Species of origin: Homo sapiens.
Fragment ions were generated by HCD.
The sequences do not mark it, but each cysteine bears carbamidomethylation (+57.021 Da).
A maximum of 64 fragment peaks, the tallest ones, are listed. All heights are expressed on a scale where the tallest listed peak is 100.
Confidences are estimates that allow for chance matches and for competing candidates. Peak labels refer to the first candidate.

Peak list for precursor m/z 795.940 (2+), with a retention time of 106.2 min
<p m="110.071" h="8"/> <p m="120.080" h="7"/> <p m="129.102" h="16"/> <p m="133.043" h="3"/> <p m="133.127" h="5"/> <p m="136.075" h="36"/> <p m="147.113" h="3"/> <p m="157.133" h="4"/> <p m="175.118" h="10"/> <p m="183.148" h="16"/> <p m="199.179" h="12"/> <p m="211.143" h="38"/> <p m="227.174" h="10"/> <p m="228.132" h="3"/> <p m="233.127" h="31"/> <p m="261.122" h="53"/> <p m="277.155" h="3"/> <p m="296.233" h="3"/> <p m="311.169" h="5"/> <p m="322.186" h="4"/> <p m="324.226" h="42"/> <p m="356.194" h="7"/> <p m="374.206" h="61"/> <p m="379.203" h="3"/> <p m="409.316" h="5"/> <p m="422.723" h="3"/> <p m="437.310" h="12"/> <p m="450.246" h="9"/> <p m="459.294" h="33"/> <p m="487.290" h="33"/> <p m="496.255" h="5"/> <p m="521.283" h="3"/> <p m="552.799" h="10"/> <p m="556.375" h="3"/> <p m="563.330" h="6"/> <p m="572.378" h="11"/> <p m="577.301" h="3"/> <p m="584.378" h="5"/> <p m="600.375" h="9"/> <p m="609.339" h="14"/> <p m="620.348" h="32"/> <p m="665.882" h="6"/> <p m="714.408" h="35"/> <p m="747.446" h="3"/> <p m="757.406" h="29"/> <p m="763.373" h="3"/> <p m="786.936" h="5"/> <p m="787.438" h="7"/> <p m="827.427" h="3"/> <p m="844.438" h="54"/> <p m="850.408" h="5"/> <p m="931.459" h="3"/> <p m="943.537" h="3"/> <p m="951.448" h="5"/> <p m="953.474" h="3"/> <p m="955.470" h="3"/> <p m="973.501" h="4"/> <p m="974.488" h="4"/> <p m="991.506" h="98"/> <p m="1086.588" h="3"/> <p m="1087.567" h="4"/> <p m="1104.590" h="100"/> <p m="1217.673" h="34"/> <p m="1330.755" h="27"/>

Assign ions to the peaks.
ion	m/z
y1	175.118
y2	322.186
y4	450.246
y5	563.330
y6	620.348
y7	757.406
y7 2+	379.203
y8	844.438
y8 2+	422.723
y9	991.506
y9 2+	496.255
y10	1104.590
y10 2+	552.799
y11	1217.673
y11 2+	609.339
y12	1330.755
y12 2+	665.882
y13 2+	714.408
b2	261.122
b3	374.206
b4	487.290
b5	600.375
b6	747.446
y9-H2O	973.501
y9-NH3	974.488
y10-H2O	1086.588
y10-NH3	1087.567
b3-H2O	356.194
a2	233.127
a4	459.294
a5	572.378
precursor-H2O 2+	786.936
internal PL-CO	183.148
internal LI-CO	199.179
internal PL	211.143
internal LI	227.174
internal GLG	228.132
internal PLI	324.226
internal PLII	437.310
internal PLIIF	584.378
Imm-H	110.071
Imm-F	120.080
Imm-Y	136.075
precursor-H2O 2+ M+1	787.438

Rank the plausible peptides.
YPLIIFSHGLGAFR (almost certain, 99%)

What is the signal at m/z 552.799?
m/z 552.799: y10 2+, the last 10 residues (IFSHGLGAFR), charge 2+.

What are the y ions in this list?
y1, y2, y4, y5, y6, y7, y8, y9, y10, y11, y12 and y13.

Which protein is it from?
Platelet-activating factor acetylhydrolase 2, cytoplasmic (PAFAH2, Q99487), residues 101 to 114.

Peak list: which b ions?
b2, b3, b4, b5 and b6.